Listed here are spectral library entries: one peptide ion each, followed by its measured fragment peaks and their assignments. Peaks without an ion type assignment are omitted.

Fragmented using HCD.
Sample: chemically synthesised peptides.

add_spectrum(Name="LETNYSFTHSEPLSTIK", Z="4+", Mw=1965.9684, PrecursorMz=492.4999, peak_mz=[136.076,215.139,110.071,120.081,243.134,147.113,640.404,129.102,130.087,239.114,658.415,448.277,102.055,260.198,787.451,216.097,856.474,430.268,506.277,874.494,440.219], abundance=[100,42,42,41,33,29,23,21,21,16,16,15,14,14,13,12,12,12,11,11,9], ion=["immonium Y","a2","immonium H","immonium F","b2","y1","y6-H2O","y1-H2O","y1-NH3","int. TH","y6","y4","immonium E","y2","y7","int. TN","y8-H2O","y4-H2O","y9^2","y8","b4-H2O"])
Chance of being right: 99%